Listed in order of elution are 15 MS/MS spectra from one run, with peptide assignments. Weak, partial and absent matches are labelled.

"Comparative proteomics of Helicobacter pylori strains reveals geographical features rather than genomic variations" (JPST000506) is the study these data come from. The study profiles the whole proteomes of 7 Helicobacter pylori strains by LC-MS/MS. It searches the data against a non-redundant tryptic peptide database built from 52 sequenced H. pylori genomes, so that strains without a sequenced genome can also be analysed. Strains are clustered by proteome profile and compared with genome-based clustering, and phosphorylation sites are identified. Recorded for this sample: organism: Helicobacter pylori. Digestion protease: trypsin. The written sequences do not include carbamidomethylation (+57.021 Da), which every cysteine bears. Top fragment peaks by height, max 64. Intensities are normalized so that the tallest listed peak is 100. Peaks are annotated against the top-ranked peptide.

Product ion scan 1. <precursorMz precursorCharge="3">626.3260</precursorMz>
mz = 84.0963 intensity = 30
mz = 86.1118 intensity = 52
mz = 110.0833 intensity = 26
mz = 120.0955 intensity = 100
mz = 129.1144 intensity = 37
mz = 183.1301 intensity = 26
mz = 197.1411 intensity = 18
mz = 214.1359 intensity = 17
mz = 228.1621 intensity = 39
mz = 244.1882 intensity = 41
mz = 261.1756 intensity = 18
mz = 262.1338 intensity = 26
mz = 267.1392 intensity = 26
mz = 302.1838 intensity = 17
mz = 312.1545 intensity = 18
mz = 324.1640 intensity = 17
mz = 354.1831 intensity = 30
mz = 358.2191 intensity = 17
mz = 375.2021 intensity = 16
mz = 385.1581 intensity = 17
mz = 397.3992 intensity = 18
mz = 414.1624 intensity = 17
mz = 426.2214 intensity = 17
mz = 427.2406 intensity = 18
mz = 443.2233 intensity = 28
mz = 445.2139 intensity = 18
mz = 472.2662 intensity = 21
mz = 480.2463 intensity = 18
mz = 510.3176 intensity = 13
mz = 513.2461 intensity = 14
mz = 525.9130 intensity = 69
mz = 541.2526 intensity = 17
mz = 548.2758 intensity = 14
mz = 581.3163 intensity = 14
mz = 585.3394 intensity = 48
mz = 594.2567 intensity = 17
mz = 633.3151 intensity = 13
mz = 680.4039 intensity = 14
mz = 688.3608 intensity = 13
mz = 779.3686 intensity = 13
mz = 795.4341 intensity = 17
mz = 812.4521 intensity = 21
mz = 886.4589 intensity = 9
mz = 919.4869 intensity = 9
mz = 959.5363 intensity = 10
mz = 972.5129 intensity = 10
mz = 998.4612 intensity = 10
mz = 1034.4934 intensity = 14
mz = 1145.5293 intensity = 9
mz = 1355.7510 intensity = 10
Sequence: unassigned

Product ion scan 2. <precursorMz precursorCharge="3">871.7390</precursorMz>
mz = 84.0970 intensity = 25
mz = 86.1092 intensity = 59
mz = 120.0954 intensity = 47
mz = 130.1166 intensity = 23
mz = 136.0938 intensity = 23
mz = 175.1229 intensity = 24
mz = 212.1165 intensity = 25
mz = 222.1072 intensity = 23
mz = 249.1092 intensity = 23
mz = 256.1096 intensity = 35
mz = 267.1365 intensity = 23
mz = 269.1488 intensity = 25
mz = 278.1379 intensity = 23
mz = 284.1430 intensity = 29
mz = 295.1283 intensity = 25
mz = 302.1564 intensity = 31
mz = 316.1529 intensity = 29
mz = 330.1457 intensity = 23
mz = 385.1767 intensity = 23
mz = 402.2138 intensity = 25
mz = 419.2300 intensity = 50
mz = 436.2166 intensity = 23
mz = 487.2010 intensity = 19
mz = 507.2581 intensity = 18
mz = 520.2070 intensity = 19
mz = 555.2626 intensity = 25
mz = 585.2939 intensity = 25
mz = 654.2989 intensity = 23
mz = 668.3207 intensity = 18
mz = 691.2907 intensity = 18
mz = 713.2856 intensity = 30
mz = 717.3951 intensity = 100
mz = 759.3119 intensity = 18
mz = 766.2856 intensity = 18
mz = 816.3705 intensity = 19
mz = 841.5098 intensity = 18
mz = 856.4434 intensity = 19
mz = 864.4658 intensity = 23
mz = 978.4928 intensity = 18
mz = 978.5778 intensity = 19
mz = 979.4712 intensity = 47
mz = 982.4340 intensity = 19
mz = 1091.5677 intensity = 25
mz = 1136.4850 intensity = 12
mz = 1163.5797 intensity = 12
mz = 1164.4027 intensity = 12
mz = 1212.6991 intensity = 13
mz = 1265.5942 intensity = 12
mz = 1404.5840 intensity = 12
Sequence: no confident match

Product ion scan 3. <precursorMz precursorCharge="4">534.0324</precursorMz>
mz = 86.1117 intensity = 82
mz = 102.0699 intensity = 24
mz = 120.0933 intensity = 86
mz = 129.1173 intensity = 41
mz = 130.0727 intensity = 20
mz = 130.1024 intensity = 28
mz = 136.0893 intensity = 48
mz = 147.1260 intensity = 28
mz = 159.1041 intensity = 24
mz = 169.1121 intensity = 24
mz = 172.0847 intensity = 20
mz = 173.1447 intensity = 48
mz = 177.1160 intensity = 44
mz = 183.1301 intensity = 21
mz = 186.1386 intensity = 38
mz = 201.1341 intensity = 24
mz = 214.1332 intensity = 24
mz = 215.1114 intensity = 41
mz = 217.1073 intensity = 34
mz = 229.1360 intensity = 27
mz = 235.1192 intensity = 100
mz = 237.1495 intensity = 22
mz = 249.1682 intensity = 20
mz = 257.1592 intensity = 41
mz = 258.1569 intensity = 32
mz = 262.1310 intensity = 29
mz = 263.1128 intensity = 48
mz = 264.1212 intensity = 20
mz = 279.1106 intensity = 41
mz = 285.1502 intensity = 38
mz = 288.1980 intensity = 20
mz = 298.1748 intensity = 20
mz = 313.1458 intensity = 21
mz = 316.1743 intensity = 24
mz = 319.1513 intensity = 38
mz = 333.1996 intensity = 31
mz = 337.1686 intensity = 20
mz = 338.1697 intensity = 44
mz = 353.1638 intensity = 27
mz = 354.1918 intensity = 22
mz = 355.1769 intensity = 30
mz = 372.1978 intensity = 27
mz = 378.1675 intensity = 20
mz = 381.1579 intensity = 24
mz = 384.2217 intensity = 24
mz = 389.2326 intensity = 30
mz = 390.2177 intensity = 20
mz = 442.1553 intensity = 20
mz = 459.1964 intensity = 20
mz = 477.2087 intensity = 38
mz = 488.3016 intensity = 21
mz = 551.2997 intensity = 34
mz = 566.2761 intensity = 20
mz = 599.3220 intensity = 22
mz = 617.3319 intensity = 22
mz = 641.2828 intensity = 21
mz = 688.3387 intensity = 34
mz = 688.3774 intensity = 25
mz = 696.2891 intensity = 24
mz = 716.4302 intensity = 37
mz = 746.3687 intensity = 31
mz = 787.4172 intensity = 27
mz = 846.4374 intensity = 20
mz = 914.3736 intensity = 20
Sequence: no peptide assigned

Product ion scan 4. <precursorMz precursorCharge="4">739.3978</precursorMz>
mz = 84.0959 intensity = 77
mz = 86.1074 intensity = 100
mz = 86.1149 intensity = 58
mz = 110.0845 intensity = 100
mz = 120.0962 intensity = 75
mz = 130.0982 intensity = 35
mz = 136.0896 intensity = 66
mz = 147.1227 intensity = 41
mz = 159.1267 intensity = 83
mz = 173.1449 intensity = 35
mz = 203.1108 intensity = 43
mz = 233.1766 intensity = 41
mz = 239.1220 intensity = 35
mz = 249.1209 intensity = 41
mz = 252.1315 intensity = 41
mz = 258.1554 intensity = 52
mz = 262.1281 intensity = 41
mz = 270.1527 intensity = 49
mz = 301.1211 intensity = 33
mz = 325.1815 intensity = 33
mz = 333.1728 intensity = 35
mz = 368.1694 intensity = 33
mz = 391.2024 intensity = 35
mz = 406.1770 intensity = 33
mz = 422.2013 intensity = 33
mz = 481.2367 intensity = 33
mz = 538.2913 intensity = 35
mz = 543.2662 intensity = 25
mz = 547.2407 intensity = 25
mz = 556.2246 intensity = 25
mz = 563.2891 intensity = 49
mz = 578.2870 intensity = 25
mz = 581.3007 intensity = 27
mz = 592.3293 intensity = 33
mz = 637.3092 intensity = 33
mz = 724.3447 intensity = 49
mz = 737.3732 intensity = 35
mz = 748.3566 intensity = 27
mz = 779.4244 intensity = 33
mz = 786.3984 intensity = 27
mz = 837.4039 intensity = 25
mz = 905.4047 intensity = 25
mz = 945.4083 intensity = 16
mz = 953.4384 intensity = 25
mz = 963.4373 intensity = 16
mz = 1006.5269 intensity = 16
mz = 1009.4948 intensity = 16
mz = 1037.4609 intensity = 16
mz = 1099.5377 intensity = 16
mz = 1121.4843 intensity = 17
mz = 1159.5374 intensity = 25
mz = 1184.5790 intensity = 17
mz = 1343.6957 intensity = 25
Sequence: unidentified

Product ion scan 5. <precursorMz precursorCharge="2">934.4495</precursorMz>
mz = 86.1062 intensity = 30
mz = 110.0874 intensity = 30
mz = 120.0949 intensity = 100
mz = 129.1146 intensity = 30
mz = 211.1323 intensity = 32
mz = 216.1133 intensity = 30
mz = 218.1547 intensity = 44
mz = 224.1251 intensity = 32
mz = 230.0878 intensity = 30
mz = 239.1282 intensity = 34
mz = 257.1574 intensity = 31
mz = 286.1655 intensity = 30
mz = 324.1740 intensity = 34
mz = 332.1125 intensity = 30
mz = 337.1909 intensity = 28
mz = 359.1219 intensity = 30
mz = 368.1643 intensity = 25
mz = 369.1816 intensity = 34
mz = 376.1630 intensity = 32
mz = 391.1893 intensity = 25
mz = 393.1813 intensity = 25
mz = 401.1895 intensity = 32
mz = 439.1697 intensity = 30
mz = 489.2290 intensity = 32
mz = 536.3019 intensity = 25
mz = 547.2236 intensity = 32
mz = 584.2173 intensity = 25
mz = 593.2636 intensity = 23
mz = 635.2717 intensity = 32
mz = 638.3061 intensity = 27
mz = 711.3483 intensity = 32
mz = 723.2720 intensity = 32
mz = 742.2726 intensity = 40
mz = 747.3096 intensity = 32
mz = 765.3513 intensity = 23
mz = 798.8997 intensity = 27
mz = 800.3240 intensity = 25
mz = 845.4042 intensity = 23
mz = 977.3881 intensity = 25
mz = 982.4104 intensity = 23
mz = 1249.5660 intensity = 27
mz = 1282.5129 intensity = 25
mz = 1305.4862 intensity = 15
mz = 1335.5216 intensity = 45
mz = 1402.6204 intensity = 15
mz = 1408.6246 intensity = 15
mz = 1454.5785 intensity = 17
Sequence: not identified

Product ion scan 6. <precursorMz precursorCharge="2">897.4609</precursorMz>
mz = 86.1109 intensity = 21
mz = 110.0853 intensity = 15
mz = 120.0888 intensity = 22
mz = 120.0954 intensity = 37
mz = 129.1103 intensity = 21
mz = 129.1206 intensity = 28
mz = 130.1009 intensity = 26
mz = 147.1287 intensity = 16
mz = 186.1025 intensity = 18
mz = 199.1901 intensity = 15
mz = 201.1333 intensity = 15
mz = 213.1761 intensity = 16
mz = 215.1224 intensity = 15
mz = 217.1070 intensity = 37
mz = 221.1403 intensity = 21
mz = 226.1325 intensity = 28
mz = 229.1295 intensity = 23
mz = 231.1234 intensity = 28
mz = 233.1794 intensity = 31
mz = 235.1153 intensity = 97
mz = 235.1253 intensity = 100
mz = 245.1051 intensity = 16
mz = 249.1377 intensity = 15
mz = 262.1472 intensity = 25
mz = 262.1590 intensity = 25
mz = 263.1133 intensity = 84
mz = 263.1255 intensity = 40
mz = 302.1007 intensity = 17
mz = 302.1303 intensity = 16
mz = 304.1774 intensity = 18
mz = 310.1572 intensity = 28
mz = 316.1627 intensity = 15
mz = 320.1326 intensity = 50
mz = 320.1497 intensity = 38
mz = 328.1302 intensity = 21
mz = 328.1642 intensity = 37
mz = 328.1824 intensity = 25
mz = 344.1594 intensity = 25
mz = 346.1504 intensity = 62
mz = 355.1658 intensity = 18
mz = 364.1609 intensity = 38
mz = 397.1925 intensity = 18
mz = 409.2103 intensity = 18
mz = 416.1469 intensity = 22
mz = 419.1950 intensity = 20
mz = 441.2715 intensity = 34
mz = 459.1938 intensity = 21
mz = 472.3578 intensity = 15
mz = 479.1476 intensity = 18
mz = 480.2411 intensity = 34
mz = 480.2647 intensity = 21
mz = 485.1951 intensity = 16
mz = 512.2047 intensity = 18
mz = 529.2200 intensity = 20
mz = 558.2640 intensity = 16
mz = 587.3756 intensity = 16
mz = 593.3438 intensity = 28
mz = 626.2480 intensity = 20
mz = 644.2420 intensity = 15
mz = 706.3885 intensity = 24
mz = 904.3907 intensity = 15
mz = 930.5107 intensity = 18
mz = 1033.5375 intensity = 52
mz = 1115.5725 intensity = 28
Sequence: no reliable match

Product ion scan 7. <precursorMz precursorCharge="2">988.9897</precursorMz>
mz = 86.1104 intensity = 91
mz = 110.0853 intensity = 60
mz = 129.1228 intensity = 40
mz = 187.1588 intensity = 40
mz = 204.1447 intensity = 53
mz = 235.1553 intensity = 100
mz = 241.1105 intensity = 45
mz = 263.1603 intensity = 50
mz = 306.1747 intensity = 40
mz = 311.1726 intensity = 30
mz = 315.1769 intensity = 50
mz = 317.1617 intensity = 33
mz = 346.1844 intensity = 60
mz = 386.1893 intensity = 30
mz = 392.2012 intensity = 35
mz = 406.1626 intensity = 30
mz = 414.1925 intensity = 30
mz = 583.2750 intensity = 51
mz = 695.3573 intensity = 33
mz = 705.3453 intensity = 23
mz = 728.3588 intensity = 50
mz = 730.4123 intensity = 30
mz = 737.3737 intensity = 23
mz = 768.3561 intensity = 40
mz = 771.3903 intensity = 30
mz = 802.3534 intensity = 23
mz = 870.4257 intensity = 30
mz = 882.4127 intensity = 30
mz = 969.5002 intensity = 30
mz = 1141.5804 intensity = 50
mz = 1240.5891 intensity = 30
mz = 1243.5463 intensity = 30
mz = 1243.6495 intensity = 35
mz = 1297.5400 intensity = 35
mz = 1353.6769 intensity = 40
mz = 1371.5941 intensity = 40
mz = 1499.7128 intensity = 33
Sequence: no reliable match

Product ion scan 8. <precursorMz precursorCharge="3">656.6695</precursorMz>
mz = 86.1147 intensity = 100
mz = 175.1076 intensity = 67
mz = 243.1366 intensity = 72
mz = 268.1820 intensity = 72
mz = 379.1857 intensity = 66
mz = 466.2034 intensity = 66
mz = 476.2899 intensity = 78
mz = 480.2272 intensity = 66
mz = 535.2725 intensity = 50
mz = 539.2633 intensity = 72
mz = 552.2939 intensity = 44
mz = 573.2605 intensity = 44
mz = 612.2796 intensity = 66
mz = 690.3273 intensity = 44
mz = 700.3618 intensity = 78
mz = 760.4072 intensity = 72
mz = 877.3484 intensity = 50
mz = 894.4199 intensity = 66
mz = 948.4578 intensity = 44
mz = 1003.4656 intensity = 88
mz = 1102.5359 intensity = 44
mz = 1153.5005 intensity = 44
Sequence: no confident match

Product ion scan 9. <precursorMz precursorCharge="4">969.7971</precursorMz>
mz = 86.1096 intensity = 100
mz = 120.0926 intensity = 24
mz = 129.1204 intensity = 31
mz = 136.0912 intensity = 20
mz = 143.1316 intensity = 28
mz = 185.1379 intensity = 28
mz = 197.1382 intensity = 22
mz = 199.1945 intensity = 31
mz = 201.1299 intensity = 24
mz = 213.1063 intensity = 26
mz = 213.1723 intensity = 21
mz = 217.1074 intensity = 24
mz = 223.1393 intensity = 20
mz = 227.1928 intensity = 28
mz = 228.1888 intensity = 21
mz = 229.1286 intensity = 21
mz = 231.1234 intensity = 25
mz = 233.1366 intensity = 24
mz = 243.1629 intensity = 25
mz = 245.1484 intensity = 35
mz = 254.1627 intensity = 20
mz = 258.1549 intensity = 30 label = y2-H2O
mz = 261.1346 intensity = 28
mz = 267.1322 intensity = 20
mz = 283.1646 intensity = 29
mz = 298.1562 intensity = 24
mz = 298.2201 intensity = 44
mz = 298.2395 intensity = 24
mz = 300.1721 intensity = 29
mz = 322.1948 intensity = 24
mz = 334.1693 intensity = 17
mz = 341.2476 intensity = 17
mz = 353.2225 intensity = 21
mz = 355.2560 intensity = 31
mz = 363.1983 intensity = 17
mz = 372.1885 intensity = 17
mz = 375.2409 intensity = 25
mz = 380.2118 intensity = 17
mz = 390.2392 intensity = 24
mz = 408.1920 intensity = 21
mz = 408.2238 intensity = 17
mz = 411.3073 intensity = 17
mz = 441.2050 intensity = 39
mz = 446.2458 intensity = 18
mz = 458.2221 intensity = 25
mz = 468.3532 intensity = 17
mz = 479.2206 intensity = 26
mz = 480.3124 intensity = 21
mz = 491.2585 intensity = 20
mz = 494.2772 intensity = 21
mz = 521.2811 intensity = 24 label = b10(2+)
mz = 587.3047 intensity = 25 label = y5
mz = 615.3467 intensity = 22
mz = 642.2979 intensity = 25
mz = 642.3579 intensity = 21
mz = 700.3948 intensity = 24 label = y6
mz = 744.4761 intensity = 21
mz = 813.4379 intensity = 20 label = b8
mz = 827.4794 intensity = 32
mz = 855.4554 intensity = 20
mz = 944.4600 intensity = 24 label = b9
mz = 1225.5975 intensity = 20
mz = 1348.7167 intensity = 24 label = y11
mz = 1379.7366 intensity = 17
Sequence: LADAKSVQMPYLGLAVFSLLLALIMYLLKLPDVEK (prob. 30%); or LADAKSVQMPYLGLAVFSLILALIMYLLKLPDVEK (prob. 30%)
I/L variants: identical fragment masses.

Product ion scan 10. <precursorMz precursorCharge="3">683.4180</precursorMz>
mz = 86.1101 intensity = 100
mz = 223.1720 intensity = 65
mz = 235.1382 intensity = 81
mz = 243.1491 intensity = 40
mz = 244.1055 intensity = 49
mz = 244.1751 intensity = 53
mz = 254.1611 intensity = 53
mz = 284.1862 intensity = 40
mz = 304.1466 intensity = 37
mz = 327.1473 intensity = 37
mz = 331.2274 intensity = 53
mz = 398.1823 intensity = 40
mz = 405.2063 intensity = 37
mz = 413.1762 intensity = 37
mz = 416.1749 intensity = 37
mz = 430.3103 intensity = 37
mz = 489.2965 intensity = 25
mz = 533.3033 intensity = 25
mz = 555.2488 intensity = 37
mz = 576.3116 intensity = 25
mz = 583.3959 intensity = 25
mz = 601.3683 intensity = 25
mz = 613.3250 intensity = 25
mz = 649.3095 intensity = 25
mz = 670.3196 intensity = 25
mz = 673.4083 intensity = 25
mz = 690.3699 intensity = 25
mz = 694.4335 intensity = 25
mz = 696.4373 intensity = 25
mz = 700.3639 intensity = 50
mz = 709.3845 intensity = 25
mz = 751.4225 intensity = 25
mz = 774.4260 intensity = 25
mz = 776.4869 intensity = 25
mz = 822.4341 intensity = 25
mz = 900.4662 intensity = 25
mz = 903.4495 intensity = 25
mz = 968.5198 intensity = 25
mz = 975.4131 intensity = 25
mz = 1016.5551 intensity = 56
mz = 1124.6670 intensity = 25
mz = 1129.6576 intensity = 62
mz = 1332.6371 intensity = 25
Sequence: not identified

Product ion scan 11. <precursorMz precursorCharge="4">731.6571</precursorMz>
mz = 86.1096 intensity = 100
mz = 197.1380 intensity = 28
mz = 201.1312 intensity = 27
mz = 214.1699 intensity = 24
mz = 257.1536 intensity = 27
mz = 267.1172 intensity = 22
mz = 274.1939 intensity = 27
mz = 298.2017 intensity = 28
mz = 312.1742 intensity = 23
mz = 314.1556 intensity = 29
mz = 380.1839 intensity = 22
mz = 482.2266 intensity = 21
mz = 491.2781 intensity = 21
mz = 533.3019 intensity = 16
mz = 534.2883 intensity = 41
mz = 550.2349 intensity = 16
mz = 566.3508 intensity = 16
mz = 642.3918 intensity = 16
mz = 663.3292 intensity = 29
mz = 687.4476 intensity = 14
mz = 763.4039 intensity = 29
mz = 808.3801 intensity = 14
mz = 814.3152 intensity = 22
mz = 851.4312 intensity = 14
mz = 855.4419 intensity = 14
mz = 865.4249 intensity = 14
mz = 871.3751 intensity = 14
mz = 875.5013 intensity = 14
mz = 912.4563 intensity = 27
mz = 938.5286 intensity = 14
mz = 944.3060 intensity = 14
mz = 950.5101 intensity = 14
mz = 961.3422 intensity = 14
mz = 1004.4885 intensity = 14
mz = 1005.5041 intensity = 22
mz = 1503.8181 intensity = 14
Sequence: no confident match

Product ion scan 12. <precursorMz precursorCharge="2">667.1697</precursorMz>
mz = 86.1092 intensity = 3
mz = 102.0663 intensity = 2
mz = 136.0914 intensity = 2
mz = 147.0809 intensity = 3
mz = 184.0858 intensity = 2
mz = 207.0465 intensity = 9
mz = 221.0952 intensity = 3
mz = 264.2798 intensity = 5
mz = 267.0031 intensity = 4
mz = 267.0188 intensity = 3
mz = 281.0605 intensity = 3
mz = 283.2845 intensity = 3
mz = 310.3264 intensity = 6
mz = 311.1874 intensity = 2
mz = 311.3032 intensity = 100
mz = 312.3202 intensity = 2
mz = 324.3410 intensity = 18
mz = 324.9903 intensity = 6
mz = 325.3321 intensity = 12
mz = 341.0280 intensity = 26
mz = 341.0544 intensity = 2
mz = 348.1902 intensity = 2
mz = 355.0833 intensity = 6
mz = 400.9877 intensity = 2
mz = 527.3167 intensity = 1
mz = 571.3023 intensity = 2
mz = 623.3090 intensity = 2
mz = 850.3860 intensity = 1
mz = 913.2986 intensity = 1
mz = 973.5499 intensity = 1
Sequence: unassigned

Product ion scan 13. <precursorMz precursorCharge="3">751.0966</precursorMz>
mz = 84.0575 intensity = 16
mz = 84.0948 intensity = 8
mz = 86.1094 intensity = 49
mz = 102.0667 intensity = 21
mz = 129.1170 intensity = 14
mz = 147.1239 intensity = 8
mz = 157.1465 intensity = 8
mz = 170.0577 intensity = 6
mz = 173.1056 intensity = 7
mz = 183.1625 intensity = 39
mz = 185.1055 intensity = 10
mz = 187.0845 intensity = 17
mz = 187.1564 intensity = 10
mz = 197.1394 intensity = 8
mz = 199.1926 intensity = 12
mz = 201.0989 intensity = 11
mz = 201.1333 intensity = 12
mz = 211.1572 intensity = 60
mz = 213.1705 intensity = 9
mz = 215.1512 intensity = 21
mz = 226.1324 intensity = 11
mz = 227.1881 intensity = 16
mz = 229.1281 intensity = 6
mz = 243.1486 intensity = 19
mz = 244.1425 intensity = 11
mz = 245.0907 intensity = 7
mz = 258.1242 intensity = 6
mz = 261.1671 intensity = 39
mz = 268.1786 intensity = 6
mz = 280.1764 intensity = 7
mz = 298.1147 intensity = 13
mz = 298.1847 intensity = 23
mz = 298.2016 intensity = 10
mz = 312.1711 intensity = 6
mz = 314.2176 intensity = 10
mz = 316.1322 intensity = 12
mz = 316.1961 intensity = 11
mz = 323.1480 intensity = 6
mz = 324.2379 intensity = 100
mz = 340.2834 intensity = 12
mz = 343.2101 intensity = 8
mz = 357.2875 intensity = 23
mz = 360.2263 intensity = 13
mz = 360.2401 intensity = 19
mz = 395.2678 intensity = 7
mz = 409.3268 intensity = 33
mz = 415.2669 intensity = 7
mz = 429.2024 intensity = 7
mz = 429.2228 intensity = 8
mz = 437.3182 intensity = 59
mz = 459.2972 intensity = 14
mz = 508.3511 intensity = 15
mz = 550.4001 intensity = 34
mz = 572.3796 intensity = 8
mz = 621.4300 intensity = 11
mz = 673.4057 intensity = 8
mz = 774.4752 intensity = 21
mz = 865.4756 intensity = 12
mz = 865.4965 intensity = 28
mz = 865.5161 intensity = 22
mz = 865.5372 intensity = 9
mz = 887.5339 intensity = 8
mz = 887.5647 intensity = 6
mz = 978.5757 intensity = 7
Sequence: no peptide assigned

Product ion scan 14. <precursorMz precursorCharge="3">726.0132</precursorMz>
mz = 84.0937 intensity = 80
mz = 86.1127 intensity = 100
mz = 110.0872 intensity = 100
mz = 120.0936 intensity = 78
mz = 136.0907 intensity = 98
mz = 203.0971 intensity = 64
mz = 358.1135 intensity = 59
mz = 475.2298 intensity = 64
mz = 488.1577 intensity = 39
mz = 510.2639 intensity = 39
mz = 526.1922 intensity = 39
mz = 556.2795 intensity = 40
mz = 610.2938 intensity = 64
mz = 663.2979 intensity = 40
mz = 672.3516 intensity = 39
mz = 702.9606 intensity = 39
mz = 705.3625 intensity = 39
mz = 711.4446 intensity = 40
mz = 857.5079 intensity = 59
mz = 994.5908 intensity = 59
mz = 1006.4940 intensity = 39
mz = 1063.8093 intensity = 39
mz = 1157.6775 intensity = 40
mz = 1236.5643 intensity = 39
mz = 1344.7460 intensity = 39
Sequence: no confident match

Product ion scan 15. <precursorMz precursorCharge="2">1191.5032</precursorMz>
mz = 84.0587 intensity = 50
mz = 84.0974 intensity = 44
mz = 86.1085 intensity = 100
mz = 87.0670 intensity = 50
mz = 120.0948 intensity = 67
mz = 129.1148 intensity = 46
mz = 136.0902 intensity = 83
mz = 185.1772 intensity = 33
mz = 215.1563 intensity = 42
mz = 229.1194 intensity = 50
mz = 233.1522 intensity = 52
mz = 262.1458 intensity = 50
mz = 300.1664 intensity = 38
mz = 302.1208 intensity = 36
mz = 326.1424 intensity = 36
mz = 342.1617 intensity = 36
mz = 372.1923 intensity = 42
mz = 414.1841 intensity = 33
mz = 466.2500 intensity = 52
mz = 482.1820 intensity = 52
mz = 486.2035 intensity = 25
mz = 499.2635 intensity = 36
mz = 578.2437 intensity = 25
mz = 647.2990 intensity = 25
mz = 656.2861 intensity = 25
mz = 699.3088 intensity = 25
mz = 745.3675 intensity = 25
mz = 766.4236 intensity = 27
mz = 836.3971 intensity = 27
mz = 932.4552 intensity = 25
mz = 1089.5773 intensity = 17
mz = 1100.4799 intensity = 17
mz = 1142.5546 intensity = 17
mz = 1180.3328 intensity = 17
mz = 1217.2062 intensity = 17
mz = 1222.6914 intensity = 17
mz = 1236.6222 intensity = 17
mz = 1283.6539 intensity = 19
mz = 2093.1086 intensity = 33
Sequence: unassigned